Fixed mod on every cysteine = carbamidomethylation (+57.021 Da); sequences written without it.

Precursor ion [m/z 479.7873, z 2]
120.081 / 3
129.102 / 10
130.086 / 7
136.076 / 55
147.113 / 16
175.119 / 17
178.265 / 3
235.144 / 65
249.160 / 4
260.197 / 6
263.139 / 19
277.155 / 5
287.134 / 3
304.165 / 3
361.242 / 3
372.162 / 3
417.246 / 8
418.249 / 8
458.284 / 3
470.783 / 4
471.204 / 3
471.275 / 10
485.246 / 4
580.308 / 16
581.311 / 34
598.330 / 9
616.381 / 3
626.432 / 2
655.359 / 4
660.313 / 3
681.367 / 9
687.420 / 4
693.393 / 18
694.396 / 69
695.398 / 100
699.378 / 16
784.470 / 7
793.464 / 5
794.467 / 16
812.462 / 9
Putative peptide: [Carbamyl]-GRDLLTLK
Match confidence: low, 45%
Also possible: GAERAITLK (very low, 5%); none of these (low, 50%)
Different peptides fit this precursor.
Observed mass: 957.560 Da
What each peak is, assuming the first:
147.11	y1
260.20	y2
361.24	y3
372.16	b3
485.25	b4
598.33	b5
699.38	b6
812.46	b7
129.10	y1-H2O
130.09	y1-NH3
681.37	b6-H2O
784.47	a7
470.78	parent-H2O(2+)
471.28	parent-NH3(2+)

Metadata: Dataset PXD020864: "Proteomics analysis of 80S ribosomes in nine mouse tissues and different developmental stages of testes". Derived from Mus musculus. Sample conditions: material: liver; time: adult; extract: 80S ribosome (monosome) proteins. Protein digestion was performed with trypsin. MS instrument: Orbitrap Fusion Lumos | fragmentation: HCD.